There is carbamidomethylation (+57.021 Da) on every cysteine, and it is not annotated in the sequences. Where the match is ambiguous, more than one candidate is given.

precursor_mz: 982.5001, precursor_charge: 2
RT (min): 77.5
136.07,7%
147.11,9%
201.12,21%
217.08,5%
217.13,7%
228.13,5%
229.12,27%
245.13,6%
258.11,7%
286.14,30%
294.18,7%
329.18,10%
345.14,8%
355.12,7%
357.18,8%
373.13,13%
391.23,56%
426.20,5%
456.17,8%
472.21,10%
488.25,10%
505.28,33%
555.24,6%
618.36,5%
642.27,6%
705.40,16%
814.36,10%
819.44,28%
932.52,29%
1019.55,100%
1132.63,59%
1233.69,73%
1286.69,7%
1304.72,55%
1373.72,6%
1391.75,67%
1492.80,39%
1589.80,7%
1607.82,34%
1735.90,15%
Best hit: VEGADTSATLSLNSLNPFK
Assignment confidence: high, 99%
Other possibilities: none in contention
Mods: none; Chemical formula: C85H138N22O31; Calculated monoisotopic mass: 1962.9898 Da; Share of listed intensity explained: 95%; Backbone bonds with an ion: 17 of 18; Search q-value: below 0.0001; Species: Sordaria macrospora; Observed mass: 1962.986 Da; Residues whose order the peaks leave open: V1-E2
Annotation:
136.07,7% unassigned
147.11,9% y1
201.12,21% a2
217.08,5% DT internal
217.13,7% PF-CO internal
228.13,5% LN internal
229.12,27% b2
245.13,6% PF internal
258.11,7% EGA internal
286.14,30% b3
294.18,7% y2
329.18,10% a4
345.14,8% GADT internal
355.12,7% unassigned
357.18,8% b4
373.13,13% EGAD internal
391.23,56% y3
426.20,5% unassigned
456.17,8% unassigned
472.21,10% b5
488.25,10% y4-NH3
505.28,33% y4
555.24,6% b6-H2O
618.36,5% y5
642.27,6% b7-H2O
705.40,16% y6
814.36,10% b9-H2O
819.44,28% y7
932.52,29% y8
1019.55,100% y9
1132.63,59% y10
1233.69,73% y11
1286.69,7% unassigned
1304.72,55% y12
1373.72,6% unassigned
1391.75,67% y13
1492.80,39% y14
1589.80,7% unassigned
1607.82,34% y15
1735.90,15% y17

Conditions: Sample organism: Sordaria macrospora. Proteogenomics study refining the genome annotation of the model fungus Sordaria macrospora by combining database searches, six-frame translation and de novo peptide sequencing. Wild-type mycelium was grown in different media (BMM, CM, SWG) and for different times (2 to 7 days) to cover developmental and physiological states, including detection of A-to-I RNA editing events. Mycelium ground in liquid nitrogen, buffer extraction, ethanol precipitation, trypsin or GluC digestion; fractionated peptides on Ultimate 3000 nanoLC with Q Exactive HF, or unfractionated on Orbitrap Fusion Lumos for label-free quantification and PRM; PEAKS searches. Enzymatic digestion was performed using trypsin.